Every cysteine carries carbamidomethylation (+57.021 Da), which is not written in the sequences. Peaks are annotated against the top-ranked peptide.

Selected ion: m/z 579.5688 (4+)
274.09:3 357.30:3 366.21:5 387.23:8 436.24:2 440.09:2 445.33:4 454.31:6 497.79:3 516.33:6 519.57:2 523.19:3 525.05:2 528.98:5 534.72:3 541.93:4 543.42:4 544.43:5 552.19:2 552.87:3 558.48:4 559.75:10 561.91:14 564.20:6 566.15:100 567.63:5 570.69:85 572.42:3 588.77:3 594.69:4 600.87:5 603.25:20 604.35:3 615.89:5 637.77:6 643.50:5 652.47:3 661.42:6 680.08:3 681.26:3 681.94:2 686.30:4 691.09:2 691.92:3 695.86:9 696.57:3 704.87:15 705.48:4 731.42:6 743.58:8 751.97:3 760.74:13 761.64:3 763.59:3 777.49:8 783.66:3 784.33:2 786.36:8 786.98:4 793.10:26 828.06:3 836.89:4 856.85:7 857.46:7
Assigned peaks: 274.09 (y2+ +VR); 387.23 (y3+ +L); 516.33 (y4+ +E); 603.25 (y5+ +S); 731.42 (y6+ +Q); 704.87 (y13++); 786.36 (y14++ +Y); 643.50 (b7+); 793.10 (b16++); 695.86 (y13-H2O++); 777.49 (y14-H2O++); 604.35 (y5+ isotope)
Candidate peptides:
1. LKGSGVTTYSVHPGTVQSELVR, probability 99%
Modifications: none | Theoretical neutral mass: 2314.2281 Da | Precursor error: +7.8 ppm | Bonds covered: 8 of 21 | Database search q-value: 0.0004 | Source protein: Retinol dehydrogenase 11 (RDH11, Q8TC12) | Position in protein: 220-241 | Taxon: Homo sapiens | Precursor neutral mass: 2314.246 Da

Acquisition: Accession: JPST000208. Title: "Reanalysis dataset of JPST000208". Taxonomy: Homo sapiens. Recorded for this sample: material: cultured cells; health: colorectal cancer; mixed cell lines: SW480 (non-metastatic) and SW620 (metastatic). Proteins were digested with trypsin. Acquired on LTQ Orbitrap Velos. The fragment scans are low resolution (about ±0.5 m/z).